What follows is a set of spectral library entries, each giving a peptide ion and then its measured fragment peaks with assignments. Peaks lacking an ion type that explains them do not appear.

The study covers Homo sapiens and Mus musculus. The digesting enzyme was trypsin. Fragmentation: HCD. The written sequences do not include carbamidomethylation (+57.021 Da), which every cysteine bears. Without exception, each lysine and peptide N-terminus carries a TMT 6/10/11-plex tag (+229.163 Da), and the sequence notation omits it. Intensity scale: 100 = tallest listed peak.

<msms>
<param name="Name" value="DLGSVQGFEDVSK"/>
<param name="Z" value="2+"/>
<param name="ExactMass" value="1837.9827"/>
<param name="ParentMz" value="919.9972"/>
<ms2>
  <peak mz="230.170" rel="100" assignment="intact tag"/>
  <peak mz="345.197" rel="59" assignment="b1"/>
  <peak mz="376.276" rel="40" assignment="y1"/>
  <peak mz="430.286" rel="12" assignment="a2"/>
  <peak mz="458.284" rel="16" assignment="b2"/>
  <peak mz="463.308" rel="30" assignment="y2"/>
  <peak mz="515.303" rel="18" assignment="b3"/>
  <peak mz="562.376" rel="37" assignment="y3"/>
  <peak mz="574.342" rel="11" assignment="a4"/>
  <peak mz="602.335" rel="35" assignment="b4"/>
  <peak mz="673.409" rel="13" assignment="a5"/>
  <peak mz="677.404" rel="12" assignment="y4"/>
  <peak mz="701.406" rel="17" assignment="b5"/>
  <peak mz="806.447" rel="11" assignment="y5"/>
  <peak mz="829.461" rel="18" assignment="b6"/>
  <peak mz="886.487" rel="8" assignment="b7"/>
  <peak mz="911.479" rel="19" assignment="precursor-NH3^2"/>
  <peak mz="1010.529" rel="16" assignment="y7"/>
  <peak mz="1011.535" rel="19" assignment="y7 13C"/>
  <peak mz="1277.617" rel="12" assignment="b10"/>
</ms2>
</msms>
Assignment confidence: 0.99

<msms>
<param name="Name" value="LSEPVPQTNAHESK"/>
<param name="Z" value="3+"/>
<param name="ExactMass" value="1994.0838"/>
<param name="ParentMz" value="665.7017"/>
<ms2>
  <peak mz="110.071" rel="23" assignment="Imm-H"/>
  <peak mz="226.118" rel="28" assignment="int PQ"/>
  <peak mz="230.170" rel="46" assignment="intact tag"/>
  <peak mz="267.108" rel="7" assignment="int HE"/>
  <peak mz="309.156" rel="10" assignment="int PQT-H2O"/>
  <peak mz="315.259" rel="9" assignment="a1"/>
  <peak mz="327.166" rel="12" assignment="int PQT"/>
  <peak mz="343.254" rel="19" assignment="b1"/>
  <peak mz="365.208" rel="29" assignment="y4^2"/>
  <peak mz="376.276" rel="19" assignment="y1"/>
  <peak mz="430.286" rel="16" assignment="b2"/>
  <peak mz="441.211" rel="9" assignment="int PQTN"/>
  <peak mz="463.308" rel="59" assignment="y2"/>
  <peak mz="508.273" rel="8" assignment="y7^2"/>
  <peak mz="512.245" rel="8" assignment="int PQTNA"/>
  <peak mz="531.335" rel="10" assignment="a3"/>
  <peak mz="559.329" rel="75" assignment="b3"/>
  <peak mz="574.337" rel="8" assignment="y3-H2O"/>
  <peak mz="592.350" rel="63" assignment="y3"/>
  <peak mz="620.827" rel="21" assignment="y9^2"/>
  <peak mz="621.327" rel="27" assignment="y9^2 13C"/>
  <peak mz="656.382" rel="35" assignment="b4"/>
  <peak mz="727.455" rel="38" assignment="a5"/>
  <peak mz="729.410" rel="35" assignment="y4"/>
  <peak mz="755.449" rel="100" assignment="b5"/>
  <peak mz="800.444" rel="15" assignment="y5"/>
  <peak mz="914.489" rel="10" assignment="y6"/>
  <peak mz="980.555" rel="7" assignment="b7"/>
  <peak mz="1015.535" rel="9" assignment="y7"/>
  <peak mz="1240.645" rel="9" assignment="y9"/>
  <peak mz="1241.650" rel="10" assignment="y9 13C"/>
</ms2>
</msms>
Assignment confidence: 0.99

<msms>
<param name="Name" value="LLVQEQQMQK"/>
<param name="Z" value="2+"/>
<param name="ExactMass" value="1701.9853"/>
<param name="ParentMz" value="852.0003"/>
<ms2>
  <peak mz="230.170" rel="100" assignment="intact tag"/>
  <peak mz="315.259" rel="23" assignment="a1"/>
  <peak mz="343.254" rel="48" assignment="b1"/>
  <peak mz="376.275" rel="30" assignment="y1"/>
  <peak mz="386.167" rel="3" assignment="int QEQ"/>
  <peak mz="428.342" rel="6" assignment="a2"/>
  <peak mz="456.339" rel="51" assignment="b2"/>
  <peak mz="487.306" rel="6" assignment="y2-NH3"/>
  <peak mz="504.335" rel="14" assignment="y2"/>
  <peak mz="527.415" rel="4" assignment="a3"/>
  <peak mz="555.407" rel="29" assignment="b3"/>
  <peak mz="635.377" rel="14" assignment="y3"/>
  <peak mz="683.466" rel="13" assignment="b4"/>
  <peak mz="746.410" rel="4" assignment="y4-NH3"/>
  <peak mz="763.436" rel="10" assignment="y4"/>
  <peak mz="812.511" rel="13" assignment="b5"/>
  <peak mz="843.489" rel="4" assignment="precursor-NH3^2"/>
  <peak mz="891.494" rel="7" assignment="y5"/>
  <peak mz="912.570" rel="3" assignment="a6"/>
  <peak mz="940.561" rel="9" assignment="b6"/>
  <peak mz="1020.541" rel="9" assignment="y6"/>
  <peak mz="1068.626" rel="10" assignment="b7"/>
  <peak mz="1148.596" rel="11" assignment="y7"/>
  <peak mz="1247.653" rel="7" assignment="y8"/>
  <peak mz="1360.756" rel="6" assignment="y9"/>
</ms2>
</msms>
Assignment confidence: 0.99

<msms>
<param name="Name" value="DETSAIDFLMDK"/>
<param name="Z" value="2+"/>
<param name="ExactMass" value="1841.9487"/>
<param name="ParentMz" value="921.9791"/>
<ms2>
  <peak mz="120.081" rel="7" assignment="Imm-F"/>
  <peak mz="230.169" rel="90" assignment="intact tag"/>
  <peak mz="345.197" rel="37" assignment="b1"/>
  <peak mz="376.275" rel="100" assignment="y1"/>
  <peak mz="446.245" rel="13" assignment="a2"/>
  <peak mz="474.239" rel="28" assignment="b2"/>
  <peak mz="491.301" rel="21" assignment="y2"/>
  <peak mz="547.295" rel="7" assignment="a3"/>
  <peak mz="575.286" rel="17" assignment="b3"/>
  <peak mz="622.341" rel="22" assignment="y3"/>
  <peak mz="662.318" rel="27" assignment="b4"/>
  <peak mz="705.363" rel="11" assignment="a5"/>
  <peak mz="715.343" rel="8" assignment="b5-H2O"/>
  <peak mz="733.356" rel="32" assignment="b5"/>
  <peak mz="735.422" rel="10" assignment="y4"/>
  <peak mz="846.438" rel="18" assignment="b6"/>
  <peak mz="882.493" rel="20" assignment="y5"/>
  <peak mz="961.464" rel="52" assignment="b7"/>
  <peak mz="997.516" rel="14" assignment="y6"/>
  <peak mz="998.521" rel="15" assignment="y6 13C"/>
  <peak mz="1080.535" rel="6" assignment="a8"/>
  <peak mz="1108.530" rel="14" assignment="b8"/>
  <peak mz="1109.534" rel="18" assignment="b8 13C"/>
  <peak mz="1221.615" rel="8" assignment="b9"/>
</ms2>
</msms>
Assignment confidence: 0.99

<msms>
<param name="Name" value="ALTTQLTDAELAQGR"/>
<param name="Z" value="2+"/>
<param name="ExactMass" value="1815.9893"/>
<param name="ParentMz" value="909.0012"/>
<ms2>
  <peak mz="158.092" rel="11" assignment="y1-NH3"/>
  <peak mz="175.119" rel="24" assignment="y1"/>
  <peak mz="230.170" rel="100" assignment="intact tag"/>
  <peak mz="232.140" rel="9" assignment="y2"/>
  <peak mz="273.212" rel="46" assignment="a1"/>
  <peak mz="301.207" rel="90" assignment="b1"/>
  <peak mz="386.296" rel="19" assignment="a2"/>
  <peak mz="414.291" rel="51" assignment="b2"/>
  <peak mz="431.235" rel="12" assignment="y4"/>
  <peak mz="515.337" rel="29" assignment="b3"/>
  <peak mz="544.319" rel="29" assignment="y5"/>
  <peak mz="616.385" rel="18" assignment="b4"/>
  <peak mz="857.524" rel="14" assignment="b6"/>
  <peak mz="859.424" rel="8" assignment="y8"/>
  <peak mz="900.492" rel="19" assignment="precursor-NH3^2"/>
  <peak mz="960.469" rel="13" assignment="y9"/>
  <peak mz="961.473" rel="15" assignment="y9 13C"/>
  <peak mz="1302.655" rel="9" assignment="y12"/>
  <peak mz="1403.703" rel="9" assignment="y13"/>
</ms2>
</msms>
Assignment confidence: 0.99

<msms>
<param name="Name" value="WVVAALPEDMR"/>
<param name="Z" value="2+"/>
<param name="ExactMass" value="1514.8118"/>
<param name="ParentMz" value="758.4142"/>
<ms2>
  <peak mz="158.092" rel="4" assignment="y1-NH3"/>
  <peak mz="175.119" rel="25" assignment="y1"/>
  <peak mz="230.170" rel="53" assignment="intact tag"/>
  <peak mz="289.133" rel="6" assignment="y2-NH3"/>
  <peak mz="306.159" rel="100" assignment="y2"/>
  <peak mz="342.129" rel="11" assignment="int PED"/>
  <peak mz="388.254" rel="9" assignment="a1"/>
  <peak mz="416.249" rel="35" assignment="b1"/>
  <peak mz="421.186" rel="6" assignment="y3"/>
  <peak mz="487.321" rel="6" assignment="a2"/>
  <peak mz="515.317" rel="27" assignment="b2"/>
  <peak mz="614.384" rel="21" assignment="b3"/>
  <peak mz="630.254" rel="10" assignment="y5-NH3"/>
  <peak mz="647.279" rel="8" assignment="y5"/>
  <peak mz="685.419" rel="23" assignment="b4"/>
  <peak mz="756.456" rel="37" assignment="b5"/>
  <peak mz="831.403" rel="8" assignment="y7"/>
  <peak mz="869.537" rel="20" assignment="b6"/>
  <peak mz="902.437" rel="12" assignment="y8"/>
  <peak mz="1001.502" rel="15" assignment="y9"/>
  <peak mz="1100.569" rel="17" assignment="y10"/>
  <peak mz="1210.659" rel="8" assignment="b9"/>
</ms2>
</msms>
Assignment confidence: 0.99